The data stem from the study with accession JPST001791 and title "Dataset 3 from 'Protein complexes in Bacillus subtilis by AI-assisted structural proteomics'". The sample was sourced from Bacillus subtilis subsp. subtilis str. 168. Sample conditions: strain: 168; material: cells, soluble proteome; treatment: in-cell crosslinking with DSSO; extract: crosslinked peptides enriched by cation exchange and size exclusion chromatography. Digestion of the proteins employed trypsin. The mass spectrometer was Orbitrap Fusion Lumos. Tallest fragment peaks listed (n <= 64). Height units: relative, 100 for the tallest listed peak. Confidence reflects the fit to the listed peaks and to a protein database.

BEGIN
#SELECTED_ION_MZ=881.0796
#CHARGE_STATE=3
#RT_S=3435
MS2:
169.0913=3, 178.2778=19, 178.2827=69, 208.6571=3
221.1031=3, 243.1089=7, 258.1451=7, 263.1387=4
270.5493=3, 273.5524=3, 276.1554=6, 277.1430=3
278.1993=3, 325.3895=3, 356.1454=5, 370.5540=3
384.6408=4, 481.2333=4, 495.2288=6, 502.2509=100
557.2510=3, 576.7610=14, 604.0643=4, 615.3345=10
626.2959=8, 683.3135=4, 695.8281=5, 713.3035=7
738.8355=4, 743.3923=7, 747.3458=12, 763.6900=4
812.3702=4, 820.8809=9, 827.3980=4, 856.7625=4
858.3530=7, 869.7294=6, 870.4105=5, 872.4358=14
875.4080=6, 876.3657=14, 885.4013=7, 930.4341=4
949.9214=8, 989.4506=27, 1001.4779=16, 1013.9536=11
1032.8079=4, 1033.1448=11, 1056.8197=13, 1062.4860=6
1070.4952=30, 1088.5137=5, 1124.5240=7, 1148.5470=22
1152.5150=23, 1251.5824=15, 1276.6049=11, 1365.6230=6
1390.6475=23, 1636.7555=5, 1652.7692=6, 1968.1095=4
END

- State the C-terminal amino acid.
  K = lysine.

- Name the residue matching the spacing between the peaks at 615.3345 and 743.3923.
  It works out to 128.0578, which fits glutamine (Q) (residue mass 128.0586).

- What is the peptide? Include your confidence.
  M[Oxidation]HGLGNSYIYVNQFEEQLPEEK
ID confidence: 99%

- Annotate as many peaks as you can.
  y4 (502.2509); b18^2+ (1070.4952); b9 (989.4506); y11 (1390.6475); b10 (1152.5150); y9 (1148.5470); y8 (1001.4779); b11 (1251.5824); b8 (876.3657); y7 (872.4358); b10^2+ (576.7610); b13^2+ (747.3458); y10 (1276.6049); b17^2+ (1013.9536); y5 (615.3345); b14^2+ (820.8809); b11^2+ (626.2959); b16^2+ (949.9214); y2-18 (258.1451); a10 (1124.5240); b15^2+ (885.4013); b8-18 (858.3530); int(NQ) (243.1089); b7 (713.3035); y6 (743.3923); b9^2+ (495.2288); precursor-17^3+ (875.4080); y13 (1652.7692); b12 (1365.6230); y2 (276.1554); int(PEE) (356.1454); y11^2+ (695.8281); b10-64 (1088.5137); b14-17^2+ (812.3702); b12^2+ (683.3135); b13-17^2+ (738.8355); int(YV) (263.1387); b2-64 (221.1031)

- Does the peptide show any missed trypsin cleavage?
  Missed cleavages: none.

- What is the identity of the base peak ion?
  m/z 502.2509 corresponds to y4, i.e. the last 4 residues (PEEK), charge 1+.